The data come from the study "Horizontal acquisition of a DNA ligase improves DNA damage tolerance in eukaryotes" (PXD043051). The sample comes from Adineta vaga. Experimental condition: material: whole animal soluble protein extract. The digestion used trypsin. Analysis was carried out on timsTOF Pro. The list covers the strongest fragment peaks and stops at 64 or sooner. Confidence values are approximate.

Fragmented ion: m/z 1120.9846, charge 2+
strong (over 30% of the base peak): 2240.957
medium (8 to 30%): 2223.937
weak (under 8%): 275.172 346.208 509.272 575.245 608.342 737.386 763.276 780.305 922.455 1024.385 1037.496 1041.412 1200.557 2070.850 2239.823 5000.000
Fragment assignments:
ion	m/z
y3	275.17
y4	346.21
y5	509.27
y6	608.34
y7	737.39
y9	922.46
y10	1037.50
y11	1200.56
y18	2070.85
b7	780.31
b9	1041.41
b7-NH3	763.28
b9-NH3	1024.39
parent	2240.96
Proposed peptides:
1. VAYDNGC(cam)NFYDNAEVYAAGK, probability 99%
Precursor error: +2.9 ppm
Share of listed intensity explained: 87%
Backbone bonds with an ion: 10 of 19
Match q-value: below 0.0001
Stretches of unproven order: V1-A2, Y3-C7, N8-F9, N12-A13, A18-K20